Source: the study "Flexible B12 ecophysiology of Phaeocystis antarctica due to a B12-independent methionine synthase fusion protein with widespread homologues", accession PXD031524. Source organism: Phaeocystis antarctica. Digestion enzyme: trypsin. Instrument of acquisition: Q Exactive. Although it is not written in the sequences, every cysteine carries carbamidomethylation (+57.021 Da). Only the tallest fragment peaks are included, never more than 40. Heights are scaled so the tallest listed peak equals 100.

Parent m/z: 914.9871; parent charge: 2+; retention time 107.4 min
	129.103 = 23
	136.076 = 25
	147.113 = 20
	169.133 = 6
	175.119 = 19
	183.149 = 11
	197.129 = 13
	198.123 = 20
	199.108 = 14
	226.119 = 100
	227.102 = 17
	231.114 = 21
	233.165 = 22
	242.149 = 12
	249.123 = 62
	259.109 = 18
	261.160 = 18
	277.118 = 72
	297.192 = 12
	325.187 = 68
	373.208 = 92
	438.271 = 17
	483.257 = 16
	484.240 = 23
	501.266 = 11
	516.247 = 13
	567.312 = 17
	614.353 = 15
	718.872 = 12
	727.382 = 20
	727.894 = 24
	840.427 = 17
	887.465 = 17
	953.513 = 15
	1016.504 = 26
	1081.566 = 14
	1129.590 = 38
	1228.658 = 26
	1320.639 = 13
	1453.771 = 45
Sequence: EFVPQVIECILQPEK (confidence 90%)
Modifications: only the fixed ones
Theoretical neutral mass: 1827.9441 Da
Precursor error: +8.5 ppm
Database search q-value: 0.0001
Measured neutral mass: 1827.960 Da
Fragment ions: y1 at 147.113 | y3 at 373.208 | y4 at 501.266 | y5 at 614.353 | y7 at 887.465 | y8 at 1016.504 | y9 at 1129.590 | y10 at 1228.658 | y12 at 1453.771 | y12(2+) at 727.382 | b2 at 277.118 | y1-H2O at 129.103 | y4-H2O at 483.257 | y4-NH3 at 484.240 | y12-NH3(2+) at 718.872 | b2-H2O at 259.109 | a2 at 249.123 | int(VP-CO) at 169.133 | int(VP) at 197.129 | int(PQ-CO) at 198.123 | int(PE-CO) at 199.108 | int(PQ) at 226.119 | int(PE) at 227.102 | int(LQ) at 242.149 | int(VPQ) at 325.187 | int(PQVI) at 438.271 | int(IECI) at 516.247 | int(PQVIE) at 567.312